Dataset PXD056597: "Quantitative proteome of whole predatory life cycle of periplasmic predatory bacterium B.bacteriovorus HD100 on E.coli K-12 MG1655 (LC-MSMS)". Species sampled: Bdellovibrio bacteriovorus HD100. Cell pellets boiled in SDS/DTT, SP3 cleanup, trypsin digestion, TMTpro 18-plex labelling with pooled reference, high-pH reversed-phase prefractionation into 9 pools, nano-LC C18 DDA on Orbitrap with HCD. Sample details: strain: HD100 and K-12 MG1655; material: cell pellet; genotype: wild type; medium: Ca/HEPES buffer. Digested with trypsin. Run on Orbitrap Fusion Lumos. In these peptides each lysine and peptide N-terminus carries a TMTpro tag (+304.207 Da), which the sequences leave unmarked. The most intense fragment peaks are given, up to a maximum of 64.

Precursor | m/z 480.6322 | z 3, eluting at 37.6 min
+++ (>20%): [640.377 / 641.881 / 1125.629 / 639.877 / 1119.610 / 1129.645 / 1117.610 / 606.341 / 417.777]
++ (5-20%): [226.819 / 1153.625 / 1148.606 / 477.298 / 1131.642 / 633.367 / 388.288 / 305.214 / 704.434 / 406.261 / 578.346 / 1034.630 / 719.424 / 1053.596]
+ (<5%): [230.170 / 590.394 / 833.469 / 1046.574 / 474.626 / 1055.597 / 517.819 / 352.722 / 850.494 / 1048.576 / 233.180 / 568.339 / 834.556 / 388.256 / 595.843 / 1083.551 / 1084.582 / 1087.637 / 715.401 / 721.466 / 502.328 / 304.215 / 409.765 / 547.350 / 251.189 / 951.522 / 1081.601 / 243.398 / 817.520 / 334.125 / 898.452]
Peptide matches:
- TAELNKR | firm
Theoretical neutral mass: 1438.8753 Da | Precursor mass error: -0.4 ppm | Backbone bonds with an ion: 5 of 6 | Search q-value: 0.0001 | From protein: Large ribosomal subunit protein uL4 (rplD, P61061) | Protein positions: 135-141 | Observed mass: 1438.875 Da | Residues whose order the peaks leave open: K6-R7
Matched peaks:
b(3): 606.341
y(4)++: 417.777
b(2): 477.298
intact tag: 305.214
y(3)-NH3: 704.434
b(1): 406.261
a(3): 578.346
y(6): 1034.630
b(4): 719.424
y(2)-NH3: 590.394
b(5): 833.469
p-H2O+++: 474.626
y(6)++: 517.819
y(3)-NH3++: 352.722
y(4): 834.556
y(3): 721.466
y(2)++: 304.215
y(4)-NH3: 817.520